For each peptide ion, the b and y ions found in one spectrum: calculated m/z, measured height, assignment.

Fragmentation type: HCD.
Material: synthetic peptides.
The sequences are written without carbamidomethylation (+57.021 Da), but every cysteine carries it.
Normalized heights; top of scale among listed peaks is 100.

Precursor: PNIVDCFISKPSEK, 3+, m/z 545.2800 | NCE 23
147.113 19 y1
212.103 43 b2
325.187 28 b3
338.187 7 y6 2+
424.255 7 b4
460.240 41 y4
539.282 100 b5
548.279 25 y9 2+
605.792 35 y10 2+
636.326 10 b11 2+
655.326 78 y11 2+
675.367 40 y6
711.869 69 y12 2+
744.364 9 b13 2+
768.890 46 y13 2+
846.381 10 b7

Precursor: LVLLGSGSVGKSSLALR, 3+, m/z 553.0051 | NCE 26
175.119 1 y1
213.160 23 b2
326.244 11 b3
359.240 1 y3
416.256 1 y8 2+
439.328 1 b4
465.790 1 y9 2+
472.324 1 y4
509.306 1 y10 2+
537.817 2 y11 2+
559.356 1 y5
581.333 5 y12 2+
609.844 53 y13 2+
646.388 2 y6
666.386 40 y14 2+
722.928 100 y15 2+
772.462 7 y16 2+
774.483 1 y7
831.505 4 y8
930.573 1 y9
1017.605 1 y10
1074.627 1 y11
1218.680 1 y13

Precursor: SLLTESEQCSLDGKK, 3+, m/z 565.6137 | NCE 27
147.113 25 y1
201.123 94 b2
314.207 8 b3
332.229 9 y3
447.256 10 y4
576.272 19 y10 2+
631.330 5 b6
647.372 12 y6
691.317 67 y12 2+
747.859 100 y13 2+
807.403 15 y7
935.461 6 y8

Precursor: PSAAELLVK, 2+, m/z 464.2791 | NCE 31
147.113 26 y1
185.092 30 b2
246.181 17 y2
256.129 8 b3
327.166 7 b4
359.265 9 y3
456.209 11 b5
472.349 10 y4
569.293 20 b6
601.392 8 y5
672.429 18 y6
682.377 12 b7
743.466 50 y7
781.445 2 b8
830.498 100 y8

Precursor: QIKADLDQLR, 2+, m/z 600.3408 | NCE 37
175.119 27 y1
242.150 7 b2
288.203 5 y2
335.200 1 b6 2+
416.262 60 y3
441.282 1 b4
479.769 18 y8 2+
531.289 16 y4
644.373 67 y5
759.400 55 y6
784.420 3 b7
830.437 100 y7
958.532 88 y8
1071.616 3 y9

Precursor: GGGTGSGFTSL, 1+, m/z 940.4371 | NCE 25
219.134 9 y2
273.119 5 b4
320.182 23 y3
330.141 9 b5
417.173 17 b6
467.250 15 y4
474.194 18 b7
524.271 24 y5
611.304 31 y6
621.263 86 b8
668.325 58 y7
722.310 100 b9
769.373 25 y8
809.342 56 b10
826.394 37 y9
883.416 4 y10

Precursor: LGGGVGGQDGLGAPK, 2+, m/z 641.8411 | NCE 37
147.113 27 y1
171.113 27 b2
228.134 20 b3
244.166 100 y2
285.156 40 b4
315.203 15 y3
372.224 37 y4
384.224 4 b5
485.308 5 y5
542.330 23 y6
657.357 18 y7
785.415 6 y8
842.437 21 y9
899.458 100 y10
998.527 8 y11
1112.569 5 y13
1169.591 10 y14

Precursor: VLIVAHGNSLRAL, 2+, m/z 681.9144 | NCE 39
132.102 17 y1
213.160 100 b2
326.244 35 b3
359.240 5 y3
425.312 3 b4
434.243 39 y8 2+
469.762 9 y9 2+
472.324 3 y4
519.296 5 y10 2+
559.356 6 y5
575.838 4 y11 2+
673.399 10 y6
730.421 62 y7
867.480 50 y8
938.517 51 y9
1037.585 40 y10
1150.669 16 y11

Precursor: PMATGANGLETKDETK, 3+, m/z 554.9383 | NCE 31
147.113 15 y1
229.101 46 b2
248.160 36 y2
300.138 20 b3
361.190 7 y6 2+
377.203 9 y3
401.185 8 b4
425.711 4 y7 2+
458.207 6 b5
482.253 4 y8 2+
492.230 13 y4
510.764 10 y9 2+
529.244 8 b6
567.786 13 y10 2+
603.304 9 y11 2+
620.325 9 y5
631.815 30 y12 2+
643.287 3 b7
643.806 5 b13 2+
682.339 49 y13 2+
700.308 18 b8
708.327 8 b14 2+
717.857 100 y14 2+
721.373 27 y6
758.851 2 b15 2+
783.377 56 y15 2+
813.392 3 b9
850.415 35 y7
942.435 4 b10
963.499 5 y8
1020.521 15 y9
1134.564 9 y10
1205.601 2 y11
1262.622 5 y12
1363.670 2 y13

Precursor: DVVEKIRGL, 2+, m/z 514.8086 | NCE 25
215.103 43 b2
293.705 2 y5 2+
314.171 17 b3
345.224 8 y3
358.227 8 y6 2+
407.761 100 y7 2+
420.751 13 b7 2+
443.214 8 b4
449.261 3 b8 2+
457.295 31 y8 2+
458.309 16 y4
586.404 31 y5
684.393 3 b6
715.446 64 y6
814.515 40 y7

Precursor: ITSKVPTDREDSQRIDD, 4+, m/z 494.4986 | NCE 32
134.045 4 y1
215.139 3 b2
249.072 1 y2
430.266 1 b4
482.887 6 y12 3+
518.257 1 y4
529.334 1 b5
538.613 1 b14 3+
558.608 3 y14 3+
567.263 4 y9 2+
587.618 4 y15 3+
621.301 21 y16 3+
624.776 3 y10 2+
675.300 6 y11 2+
723.826 100 y12 2+
733.348 4 y6
773.361 28 y13 2+
837.408 8 y14 2+
880.924 2 y15 2+
977.417 1 y8

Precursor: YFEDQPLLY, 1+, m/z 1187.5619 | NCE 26
295.165 14 y2
311.139 15 b2
505.302 100 y4
555.209 8 b4
683.267 28 b5
893.404 11 b7
1006.488 53 b8

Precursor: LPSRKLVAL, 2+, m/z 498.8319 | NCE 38
132.102 45 y1
203.139 52 y2
211.144 7 b2
291.690 14 b5 2+
302.207 2 y3
348.232 16 b6 2+
397.766 12 b7 2+
433.285 14 b8 2+
442.290 69 y8 2+
454.277 8 b4
543.386 2 y5
582.372 45 b5
695.456 37 b6
699.488 4 y6
786.520 41 y7
794.525 28 b7
865.562 17 b8
883.572 100 y8

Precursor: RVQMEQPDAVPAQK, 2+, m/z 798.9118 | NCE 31
147.113 5 y1
275.171 10 y2
443.261 100 y4
577.785 3 b10 2+
613.367 5 y6
644.318 5 b5
772.377 12 b6
984.457 14 b8
1055.494 19 b9
1154.562 93 b10
1322.652 4 b12
1450.711 4 b13